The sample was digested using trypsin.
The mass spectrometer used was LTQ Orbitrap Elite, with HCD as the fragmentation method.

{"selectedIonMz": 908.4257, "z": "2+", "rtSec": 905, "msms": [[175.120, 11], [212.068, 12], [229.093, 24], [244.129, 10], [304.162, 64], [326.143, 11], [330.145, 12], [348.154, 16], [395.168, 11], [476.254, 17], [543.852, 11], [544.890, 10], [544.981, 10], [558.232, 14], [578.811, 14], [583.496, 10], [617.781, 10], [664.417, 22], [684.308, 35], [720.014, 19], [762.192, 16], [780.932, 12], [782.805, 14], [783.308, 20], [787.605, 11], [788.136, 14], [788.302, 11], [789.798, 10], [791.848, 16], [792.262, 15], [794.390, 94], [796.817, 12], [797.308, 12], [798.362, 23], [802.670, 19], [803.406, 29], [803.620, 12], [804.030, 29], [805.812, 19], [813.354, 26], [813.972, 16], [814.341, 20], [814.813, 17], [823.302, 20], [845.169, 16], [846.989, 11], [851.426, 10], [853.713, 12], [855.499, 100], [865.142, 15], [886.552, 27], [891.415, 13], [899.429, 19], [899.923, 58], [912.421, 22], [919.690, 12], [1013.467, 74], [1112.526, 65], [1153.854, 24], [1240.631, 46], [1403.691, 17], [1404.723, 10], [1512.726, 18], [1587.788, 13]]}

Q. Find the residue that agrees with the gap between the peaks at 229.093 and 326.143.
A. Gap 97.050: proline (P), residue mass 97.053.

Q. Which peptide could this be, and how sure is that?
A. NNPSYKVTVEGHADER, probable

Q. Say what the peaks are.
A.
y1	175.120
b2-NH3	212.068
b2	229.093
y2	304.162
b3	326.143
internal PSY-H2O	330.145
internal PSY	348.154
b4-H2O	395.168
internal PSYK	476.254
b5-H2O	558.232
y6	684.308
y14++	794.390
b7	803.406
y7	813.354
y15++	851.426
prec-H2O++	899.429
prec-NH3++	899.923
y8	912.421
y9	1013.467
y10	1112.526
y11	1240.631
y12	1403.691
b14	1512.726
y14	1587.788

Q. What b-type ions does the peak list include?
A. b2, b3, b7 and b14.